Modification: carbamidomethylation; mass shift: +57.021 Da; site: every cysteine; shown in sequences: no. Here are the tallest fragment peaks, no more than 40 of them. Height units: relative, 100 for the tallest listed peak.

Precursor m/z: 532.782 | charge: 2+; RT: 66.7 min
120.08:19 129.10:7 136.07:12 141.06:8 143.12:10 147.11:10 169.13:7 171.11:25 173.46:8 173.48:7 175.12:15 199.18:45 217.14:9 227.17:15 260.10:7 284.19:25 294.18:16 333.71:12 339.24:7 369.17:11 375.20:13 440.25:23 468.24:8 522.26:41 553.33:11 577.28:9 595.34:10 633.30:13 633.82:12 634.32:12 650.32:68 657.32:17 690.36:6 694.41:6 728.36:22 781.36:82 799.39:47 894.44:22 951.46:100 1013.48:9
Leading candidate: IGLMQFAER
Est. probability: 99%
Modifications: none
Elemental formula: C47H77N13O13S
Explained intensity: 55%
Bonds covered: 7 of 8
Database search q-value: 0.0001
Precursor neutral mass: 1063.549 Da
Identified fragments:
951.46 y8
781.36 y6
650.32 y5
522.26 y4
284.19 b3
171.11 b2
894.44 y7
120.08 immonium F
175.12 y1
375.20 y3
633.30 y5-NH3
143.12 a2
260.10 internal MQ
690.36 b6

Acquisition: The sample is from Labeo rohita. Enzymatic digestion was performed using trypsin. Setup: Orbitrap Fusion, HCD.